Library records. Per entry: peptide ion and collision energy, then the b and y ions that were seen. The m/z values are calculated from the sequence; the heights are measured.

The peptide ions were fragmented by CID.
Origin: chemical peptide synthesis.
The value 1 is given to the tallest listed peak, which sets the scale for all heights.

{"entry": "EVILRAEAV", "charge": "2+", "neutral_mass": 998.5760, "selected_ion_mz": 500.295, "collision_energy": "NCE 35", "msms": [[189.123, 0.437, "y2"], [229.118, 0.182, "b2"], [273.156, 0.008, "y5 2+"], [306.197, 0.002, "b5 2+"], [318.166, 0.090, "y3"], [342.202, 0.119, "b3"], [386.240, 0.194, "y7 2+"], [389.203, 0.113, "y4"], [406.237, 0.044, "b7 2+"], [435.774, 0.031, "y8 2+"], [441.756, 1.000, "b8 2+"], [455.286, 0.116, "b4"], [545.304, 0.485, "y5"], [611.388, 0.072, "b5"], [658.388, 0.389, "y6"], [682.425, 0.054, "b6"], [771.472, 0.418, "y7"], [811.467, 0.266, "b7"], [870.541, 0.015, "y8"], [882.504, 0.245, "b8"]]}

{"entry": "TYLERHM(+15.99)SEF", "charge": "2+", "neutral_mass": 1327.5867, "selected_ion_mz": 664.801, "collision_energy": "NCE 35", "msms": [[265.118, 0.109, "b2"], [295.129, 0.007, "y2"], [378.202, 0.048, "b3"], [382.161, 0.037, "y3"], [400.706, 0.051, "b6 2+"], [411.682, 0.004, "y6 2+"], [474.224, 0.128, "b7 2+"], [476.203, 0.030, "y7 2+"], [507.245, 0.039, "b4"], [517.740, 0.241, "b8 2+"], [529.196, 0.060, "y4"], [532.745, 0.310, "y8 2+"], [582.261, 1.000, "b9 2+"], [614.277, 0.054, "y9 2+"], [800.405, 0.217, "b6"], [822.356, 0.165, "y6"], [947.440, 0.117, "b7"], [951.399, 0.113, "y7"], [1034.472, 0.040, "b8"], [1064.483, 0.133, "y8"], [1163.515, 0.016, "b9"], [1227.546, 0.001, "y9"]]}

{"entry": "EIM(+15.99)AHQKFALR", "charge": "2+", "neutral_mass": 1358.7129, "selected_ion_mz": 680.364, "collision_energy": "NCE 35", "msms": [[243.134, 0.070, "b2"], [288.203, 0.162, "y2"], [299.636, 0.026, "b5 2+"], [359.240, 0.355, "y3"], [390.169, 0.125, "b3"], [450.264, 0.449, "y7 2+"], [461.206, 0.364, "b4"], [485.783, 0.148, "y8 2+"], [501.247, 0.014, "b8 2+"], [506.309, 0.846, "y4"], [559.300, 1.000, "y9 2+"], [598.265, 0.212, "b5"], [615.842, 0.740, "y10 2+"], [634.404, 0.510, "y5"], [726.324, 0.137, "b6"], [762.462, 0.801, "y6"], [854.419, 0.186, "b7"], [899.521, 0.735, "y7"], [970.558, 0.408, "y8"], [1001.487, 0.046, "b8"], [1072.524, 0.047, "b9"], [1117.594, 0.124, "y9"], [1185.609, 0.226, "b10"], [1230.678, 0.030, "y10"]]}

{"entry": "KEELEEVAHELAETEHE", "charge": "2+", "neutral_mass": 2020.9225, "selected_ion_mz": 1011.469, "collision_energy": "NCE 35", "msms": [[285.119, 0.055, "y2"], [387.187, 0.028, "b3"], [414.162, 0.059, "y3"], [479.212, 0.022, "y8 2+"], [500.271, 0.042, "b4"], [515.210, 0.279, "y4"], [533.264, 0.009, "b9 2+"], [547.741, 0.005, "y9 2+"], [583.260, 0.021, "y10 2+"], [629.314, 0.114, "b5"], [632.794, 0.007, "y11 2+"], [644.252, 0.211, "y5"], [654.328, 0.016, "b11 2+"], [689.846, 0.013, "b12 2+"], [697.315, 0.067, "y12 2+"], [715.289, 0.409, "y6"], [754.367, 0.050, "b13 2+"], [758.357, 0.161, "b6"], [761.836, 0.010, "y13 2+"], [818.378, 0.065, "y14 2+"], [828.373, 0.433, "y7"], [857.425, 0.393, "b7"], [869.413, 0.103, "b15 2+"], [882.900, 0.288, "y15 2+"], [928.462, 0.620, "b8"], [937.942, 0.969, "b16 2+"], [947.421, 0.645, "y16 2+"], [957.416, 0.370, "y8"], [1065.521, 0.428, "b9"], [1094.475, 0.813, "y9"], [1165.512, 1.000, "y10"], [1194.564, 0.461, "b10"], [1264.580, 0.387, "y11"], [1307.648, 0.543, "b11"], [1378.685, 0.451, "b12"], [1393.623, 0.343, "y12"], [1507.728, 0.555, "b13"], [1522.666, 0.196, "y13"], [1608.775, 0.147, "b14"], [1635.750, 0.127, "y14"], [1737.818, 0.510, "b15"], [1764.792, 0.026, "y15"], [1893.835, 0.008, "y16"]]}

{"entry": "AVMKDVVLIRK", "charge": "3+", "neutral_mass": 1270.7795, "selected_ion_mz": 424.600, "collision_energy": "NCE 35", "msms": [[147.113, 0.018, "y1"], [171.113, 0.058, "b2"], [208.653, 0.016, "y3 2+"], [265.195, 0.132, "y4 2+"], [273.141, 0.010, "b5 2+"], [302.153, 0.005, "b3"], [303.214, 0.045, "y2"], [314.729, 0.042, "y5 2+"], [322.675, 0.003, "b6 2+"], [364.263, 0.212, "y6 2+"], [372.210, 0.356, "b7 2+"], [416.298, 0.595, "y3"], [428.752, 0.002, "b8 2+"], [430.248, 0.011, "b4"], [485.294, 0.008, "b9 2+"], [485.824, 0.100, "y8 2+"], [529.382, 0.411, "y4"], [545.275, 0.169, "b5"], [551.344, 1.000, "y9 2+"], [563.344, 0.101, "b10 2+"], [600.878, 0.050, "y10 2+"], [628.450, 0.041, "y5"], [644.344, 0.257, "b6"], [727.519, 0.007, "y6"], [743.412, 0.121, "b7"], [842.546, 0.019, "y7"], [856.496, 0.015, "b8"]]}

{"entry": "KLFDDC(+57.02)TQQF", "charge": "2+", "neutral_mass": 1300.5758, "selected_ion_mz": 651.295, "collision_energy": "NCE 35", "msms": [[242.186, 0.036, "b2"], [294.145, 0.212, "y2"], [310.158, 0.004, "b5 2+"], [389.255, 0.120, "b3"], [390.173, 0.025, "b6 2+"], [422.203, 0.047, "y3"], [440.697, 0.079, "b7 2+"], [504.282, 0.167, "b4"], [504.726, 0.166, "b8 2+"], [523.251, 0.109, "y4"], [568.756, 1.000, "b9 2+"], [619.309, 0.202, "b5"], [683.282, 0.062, "y5"], [779.339, 0.166, "b6"], [798.309, 0.049, "y6"], [880.387, 0.244, "b7"], [913.336, 0.073, "y7"], [1008.445, 0.742, "b8"], [1060.404, 0.051, "y8"], [1136.504, 0.116, "b9"], [1173.488, 0.004, "y9"]]}

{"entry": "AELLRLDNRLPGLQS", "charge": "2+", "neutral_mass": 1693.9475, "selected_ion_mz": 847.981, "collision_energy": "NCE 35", "msms": [[314.171, 0.018, "b3"], [347.193, 0.011, "y3"], [404.214, 0.004, "y4"], [427.255, 0.009, "b4"], [463.259, 0.004, "b8 2+"], [500.265, 0.025, "y9 2+"], [501.267, 0.167, "y5"], [541.309, 0.075, "b9 2+"], [583.356, 0.064, "b5"], [597.851, 0.024, "b10 2+"], [614.351, 0.052, "y6"], [634.857, 0.014, "y11 2+"], [646.378, 0.217, "b11 2+"], [674.888, 0.017, "b12 2+"], [691.399, 0.015, "y12 2+"], [696.440, 0.030, "b6"], [731.430, 0.064, "b13 2+"], [747.941, 0.583, "y13 2+"], [770.452, 0.034, "y7"], [795.460, 0.190, "b14 2+"], [811.467, 1.000, "b7"], [812.462, 0.312, "y14 2+"], [884.495, 0.984, "y8"], [925.510, 0.034, "b8"], [999.522, 0.055, "y9"], [1081.611, 0.036, "b9"], [1112.606, 0.084, "y10"], [1194.695, 0.030, "b10"], [1268.707, 0.002, "y11"], [1291.748, 0.001, "b11"], [1348.770, 0.002, "b12"], [1381.791, 0.001, "y12"], [1461.854, 0.004, "b13"]]}

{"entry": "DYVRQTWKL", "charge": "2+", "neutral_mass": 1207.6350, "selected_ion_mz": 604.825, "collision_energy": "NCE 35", "msms": [[260.197, 0.175, "y2"], [279.098, 0.081, "b2"], [331.666, 0.008, "b5 2+"], [378.166, 0.023, "b3"], [382.190, 0.023, "b6 2+"], [416.245, 0.027, "y6 2+"], [446.276, 0.080, "y3"], [465.780, 0.111, "y7 2+"], [475.230, 0.058, "b7 2+"], [534.267, 0.085, "b4"], [547.311, 0.688, "y8 2+"], [547.324, 0.688, "y4"], [662.326, 0.062, "b5"], [675.382, 0.034, "y5"], [763.373, 0.279, "b6"], [831.484, 0.092, "y6"], [930.552, 0.043, "y7"], [949.453, 1.000, "b7"], [1077.548, 0.046, "b8"]]}

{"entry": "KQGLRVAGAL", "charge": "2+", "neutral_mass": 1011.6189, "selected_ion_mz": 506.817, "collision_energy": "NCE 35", "msms": [[203.139, 0.029, "y2"], [257.161, 0.073, "b2"], [260.160, 0.022, "y3"], [292.187, 0.003, "b5 2+"], [314.182, 0.004, "b3"], [331.198, 0.024, "y4"], [341.722, 0.009, "b6 2+"], [350.229, 0.013, "y7 2+"], [377.240, 0.125, "b7 2+"], [405.751, 0.072, "b8 2+"], [427.266, 0.104, "b4"], [430.266, 0.021, "y5"], [441.269, 0.673, "b9 2+"], [442.769, 0.067, "y9 2+"], [583.367, 0.038, "b5"], [586.367, 0.057, "y6"], [682.436, 0.063, "b6"], [699.451, 0.047, "y7"], [753.473, 0.088, "b7"], [756.473, 0.798, "y8"], [810.494, 0.029, "b8"], [881.532, 0.040, "b9"], [884.531, 1.000, "y9"]]}

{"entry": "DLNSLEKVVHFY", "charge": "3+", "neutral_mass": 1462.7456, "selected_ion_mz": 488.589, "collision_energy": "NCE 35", "msms": [[182.081, 0.003, "y1"], [229.118, 0.060, "b2"], [283.142, 0.001, "y4 2+"], [329.150, 0.011, "y2"], [332.676, 0.003, "y5 2+"], [343.161, 0.005, "b3"], [396.724, 0.013, "y6 2+"], [400.711, 0.005, "b7 2+"], [430.193, 0.003, "b4"], [450.245, 0.020, "b8 2+"], [461.245, 0.011, "y7 2+"], [466.208, 0.012, "y3"], [517.787, 0.014, "y8 2+"], [543.277, 0.001, "b5"], [561.303, 0.055, "y9 2+"], [565.277, 0.037, "y4"], [568.309, 0.009, "b10 2+"], [618.325, 1.000, "y10 2+"], [641.843, 0.014, "b11 2+"], [664.345, 0.014, "y5"], [672.320, 0.006, "b6"], [674.867, 0.007, "y11 2+"], [792.440, 0.002, "y6"], [800.415, 0.005, "b7"], [899.483, 0.001, "b8"], [921.483, 0.002, "y7"], [998.552, 0.001, "b9"], [1034.567, 0.001, "y8"], [1135.611, 0.001, "b10"]]}

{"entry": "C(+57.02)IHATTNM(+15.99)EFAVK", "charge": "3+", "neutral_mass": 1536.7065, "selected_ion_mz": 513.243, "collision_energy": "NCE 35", "msms": [[147.113, 0.068, "y1"], [159.113, 0.012, "y3 2+"], [206.094, 0.004, "b3 2+"], [246.181, 0.155, "y2"], [274.122, 0.119, "b2"], [292.136, 0.093, "b5 2+"], [297.168, 0.047, "y5 2+"], [317.218, 0.212, "y3"], [342.660, 0.076, "b6 2+"], [370.686, 0.679, "y6 2+"], [399.682, 0.247, "b7 2+"], [411.181, 0.114, "b3"], [427.707, 0.680, "y7 2+"], [464.287, 1.000, "y4"], [473.199, 0.891, "b8 2+"], [478.231, 0.410, "y8 2+"], [482.218, 0.183, "b4"], [528.755, 0.081, "y9 2+"], [537.721, 0.339, "b9 2+"], [564.274, 0.024, "y10 2+"], [583.266, 0.216, "b5"], [593.329, 0.810, "y5"], [611.255, 0.233, "b10 2+"], [632.803, 0.470, "y11 2+"], [646.774, 0.499, "b11 2+"], [684.313, 0.282, "b6"], [689.345, 0.037, "y12 2+"], [696.308, 0.636, "b12 2+"], [740.365, 0.583, "y6"], [798.356, 0.289, "b7"], [854.408, 0.107, "y7"], [945.392, 0.005, "b8"], [955.455, 0.015, "y8"], [1074.434, 0.009, "b9"], [1221.503, 0.003, "b10"], [1292.540, 0.002, "b11"]]}

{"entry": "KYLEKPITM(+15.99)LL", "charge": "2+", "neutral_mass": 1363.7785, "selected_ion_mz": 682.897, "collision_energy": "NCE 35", "msms": [[245.186, 0.029, "y2"], [292.166, 0.091, "b2"], [380.224, 0.002, "b6 2+"], [392.221, 0.052, "y3"], [405.250, 0.138, "b3"], [487.289, 0.009, "b8 2+"], [493.269, 0.121, "y4"], [534.292, 0.303, "b4"], [560.807, 0.262, "b9 2+"], [606.353, 0.010, "y5"], [617.349, 1.000, "b10 2+"], [618.849, 0.062, "y10 2+"], [662.387, 0.607, "b5"], [703.406, 0.577, "y6"], [759.440, 0.029, "b6"], [831.501, 0.306, "y7"], [872.524, 0.376, "b7"], [960.543, 0.246, "y8"], [973.572, 0.145, "b8"], [1073.627, 0.463, "y9"], [1120.607, 0.060, "b9"], [1233.691, 0.004, "b10"], [1236.691, 0.645, "y10"]]}

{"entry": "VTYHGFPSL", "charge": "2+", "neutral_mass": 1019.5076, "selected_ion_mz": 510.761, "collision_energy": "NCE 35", "msms": [[201.123, 0.031, "b2"], [219.134, 0.073, "y2"], [251.126, 0.001, "b4 2+"], [316.187, 0.810, "y3"], [329.171, 0.002, "y6 2+"], [353.171, 0.005, "b6 2+"], [364.187, 0.001, "b3"], [401.698, 0.147, "b7 2+"], [410.703, 0.009, "y7 2+"], [445.214, 0.206, "b8 2+"], [461.227, 0.014, "y8 2+"], [463.255, 0.013, "y4"], [520.277, 0.009, "y5"], [558.267, 0.015, "b5"], [657.336, 0.006, "y6"], [705.336, 1.000, "b6"], [802.388, 0.060, "b7"], [820.399, 0.073, "y7"], [889.420, 0.124, "b8"], [921.446, 0.018, "y8"]]}

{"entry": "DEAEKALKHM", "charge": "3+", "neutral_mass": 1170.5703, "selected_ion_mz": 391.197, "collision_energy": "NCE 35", "msms": [[144.062, 0.001, "y2 2+"], [150.058, 0.026, "y1"], [208.110, 0.001, "y3 2+"], [245.077, 0.109, "b2"], [264.652, 0.005, "y4 2+"], [287.117, 0.036, "y2"], [287.129, 0.036, "b5 2+"], [300.170, 0.019, "y5 2+"], [316.114, 0.012, "b3"], [322.648, 0.001, "b6 2+"], [415.212, 0.023, "y3"], [428.739, 0.039, "y7 2+"], [443.237, 0.005, "b8 2+"], [445.157, 0.026, "b4"], [464.258, 1.000, "y8 2+"], [511.767, 0.029, "b9 2+"], [528.296, 0.039, "y4"], [528.779, 0.039, "y9 2+"], [573.251, 0.003, "b5"], [599.333, 0.018, "y5"], [644.289, 0.004, "b6"], [727.428, 0.005, "y6"], [757.373, 0.002, "b7"], [856.471, 0.001, "y7"], [885.468, 0.007, "b8"], [927.508, 0.001, "y8"]]}